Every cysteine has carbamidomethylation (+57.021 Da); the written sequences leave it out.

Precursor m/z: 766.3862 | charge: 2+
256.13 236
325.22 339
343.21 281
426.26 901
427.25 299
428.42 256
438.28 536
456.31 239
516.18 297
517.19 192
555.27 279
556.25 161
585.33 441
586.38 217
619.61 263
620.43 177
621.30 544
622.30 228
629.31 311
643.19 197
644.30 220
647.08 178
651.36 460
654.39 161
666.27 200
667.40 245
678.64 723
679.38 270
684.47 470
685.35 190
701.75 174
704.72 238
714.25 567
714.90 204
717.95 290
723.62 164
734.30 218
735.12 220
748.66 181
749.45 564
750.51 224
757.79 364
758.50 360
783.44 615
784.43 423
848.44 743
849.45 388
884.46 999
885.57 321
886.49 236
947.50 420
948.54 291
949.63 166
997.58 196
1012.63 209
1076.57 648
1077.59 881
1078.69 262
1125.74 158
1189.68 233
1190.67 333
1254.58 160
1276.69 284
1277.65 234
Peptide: SPASIEVVKPM[Oxidation]EAAS 0.98
PTMs: oxidation on M11; Precursor mass error: -1.4 ppm; Cleavages seen: 7 of 14; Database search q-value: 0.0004; Organism: Homo sapiens; Cleavage: one end was not made by the enzyme; Residues the ladder does not order: S1-A3, P10-S15
Fragment matches:
b3 256.13
b4-H2O 325.22
b4 343.21
b5-H2O 438.28
b5 456.31
b6 585.33
b6+i 586.38
y6 621.30
y6+i 622.30
b7 684.47
b7+i 685.35
y7 749.45
y7+i 750.51
p-H2O²⁺ 757.79
b8 783.44
y8 848.44
y8+i 849.45
y9 947.50
y9+i 948.54
y10 1076.57
y11 1189.68
y12 1276.69
y12+i 1277.65

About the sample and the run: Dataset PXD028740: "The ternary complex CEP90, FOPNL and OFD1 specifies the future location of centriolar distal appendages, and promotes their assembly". The biological material was derived from Homo sapiens. Proteins were cut into peptides with trypsin. Spectra were acquired by CID fragmentation; the instrument was Orbitrap Fusion. MS2 resolution: low (0.5 m/z tolerance).